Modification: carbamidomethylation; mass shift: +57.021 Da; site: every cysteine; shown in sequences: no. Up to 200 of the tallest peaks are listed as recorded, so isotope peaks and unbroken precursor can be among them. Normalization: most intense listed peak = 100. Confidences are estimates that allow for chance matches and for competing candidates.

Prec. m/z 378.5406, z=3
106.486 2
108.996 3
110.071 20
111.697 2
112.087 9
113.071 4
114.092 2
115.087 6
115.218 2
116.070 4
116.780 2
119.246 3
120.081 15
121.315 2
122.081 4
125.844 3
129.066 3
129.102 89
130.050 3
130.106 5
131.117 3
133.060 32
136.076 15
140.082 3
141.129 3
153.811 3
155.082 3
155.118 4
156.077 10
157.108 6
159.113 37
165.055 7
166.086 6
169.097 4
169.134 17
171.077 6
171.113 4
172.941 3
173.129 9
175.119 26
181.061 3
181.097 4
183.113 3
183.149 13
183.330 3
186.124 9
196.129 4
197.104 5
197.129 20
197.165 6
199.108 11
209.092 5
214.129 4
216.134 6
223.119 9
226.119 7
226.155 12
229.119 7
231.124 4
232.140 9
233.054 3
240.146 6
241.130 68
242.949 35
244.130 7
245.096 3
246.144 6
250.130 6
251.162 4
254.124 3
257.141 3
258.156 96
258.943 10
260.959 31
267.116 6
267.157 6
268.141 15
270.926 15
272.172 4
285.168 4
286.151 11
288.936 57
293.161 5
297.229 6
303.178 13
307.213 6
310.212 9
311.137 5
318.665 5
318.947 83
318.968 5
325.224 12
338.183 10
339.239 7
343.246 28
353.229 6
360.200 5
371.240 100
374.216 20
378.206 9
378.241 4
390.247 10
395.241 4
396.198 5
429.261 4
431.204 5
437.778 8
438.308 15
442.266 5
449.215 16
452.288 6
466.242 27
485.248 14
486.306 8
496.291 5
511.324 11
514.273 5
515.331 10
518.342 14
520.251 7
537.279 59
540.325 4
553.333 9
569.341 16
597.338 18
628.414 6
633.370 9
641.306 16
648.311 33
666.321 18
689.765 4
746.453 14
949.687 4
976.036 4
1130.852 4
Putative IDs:
  TRLPEAQRY (0.99)
Modifications: none | Monoisotopic mass: 1132.5989 Da | Precursor error: +0.9 ppm | Matched intensity: 34% | Backbone bonds with an ion: 6 of 8 | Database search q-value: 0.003 | Source protein: PAT complex subunit CCDC47 (ccdc-47, Q23382) | Residues: 318-326 | Observed mass: 1132.600 Da
Annotation: {"112.087": "Imm-R-NH3", "136.076": "Imm-Y", "186.124": "b3++", "240.146": "b2-H2O+", "241.130": "b2-NH3+", "258.156": "b2+", "338.183": "y2+", "343.246": "a3+", "353.229": "b3-H2O+", "371.240": "b3+", "449.215": "y3-NH3+", "466.242": "y3+", "485.248": "int(EAQR)", "496.291": "int(RLPE)", "520.251": "y4-NH3+", "537.279": "y4+", "569.341": "a5+", "597.338": "b5+", "648.311": "y5-H2O+", "666.321": "y5+"}

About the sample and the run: Species: Caenorhabditis elegans. Sample conditions: strain: syp-4::ha(ie29); gfp::cosa-1(meIs8); genotype: HA-tagged SYP-4, GFP-tagged COSA-1; material: meiotic nuclei from germline; time: young adult (48 hours after L1); medium: peptone-enriched nematode growth medium with E. coli OP50; treatment: bait: anti-HA antibody (SYP-4::HA); extract: anti-HA immunoprecipitation, in-gel digestion. Protease for the digest: chymotrypsin.